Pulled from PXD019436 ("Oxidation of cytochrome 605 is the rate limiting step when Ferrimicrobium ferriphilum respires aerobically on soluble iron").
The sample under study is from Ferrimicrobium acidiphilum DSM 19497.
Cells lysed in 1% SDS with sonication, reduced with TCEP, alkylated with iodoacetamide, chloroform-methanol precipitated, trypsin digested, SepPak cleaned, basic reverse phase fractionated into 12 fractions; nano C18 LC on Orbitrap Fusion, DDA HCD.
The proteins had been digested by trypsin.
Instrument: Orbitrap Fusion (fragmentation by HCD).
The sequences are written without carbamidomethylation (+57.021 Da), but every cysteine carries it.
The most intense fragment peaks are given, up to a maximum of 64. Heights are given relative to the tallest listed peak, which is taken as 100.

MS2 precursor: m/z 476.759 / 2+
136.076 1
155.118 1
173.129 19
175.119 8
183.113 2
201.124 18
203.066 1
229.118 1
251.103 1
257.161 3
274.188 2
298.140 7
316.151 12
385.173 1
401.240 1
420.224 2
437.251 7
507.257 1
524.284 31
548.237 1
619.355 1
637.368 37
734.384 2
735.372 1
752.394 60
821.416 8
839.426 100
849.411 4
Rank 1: ISDLSYVR
Probability correct: 99%
PTMs: none | Calculated mass: 951.5025 Da | Share of listed intensity explained: 97% | Bonds covered: 7 of 7 | Protein: Carbon monoxide dehydrogenase medium chain (cutM1, A0A0D8FX23) | Residues: 56-63 | Species: Ferrimicrobium acidiphilum | Measured neutral mass: 951.503 Da | Order taken from the database: none
Assignments: 136.076 immonium Y | 173.129 a2 | 175.119 y1 | 183.113 b2-18 | 201.124 b2 | 203.066 int(SD) | 229.118 int(DL) | 251.103 int(SY) | 257.161 y2-17 | 274.188 y2 | 298.140 b3-18 | 316.151 b3 | 437.251 y3 | 507.257 y4-17 | 524.284 y4 | 619.355 y5-18 | 637.368 y5 | 734.384 y6-18 | 735.372 y6-17 | 752.394 y6 | 821.416 y7-18 | 839.426 y7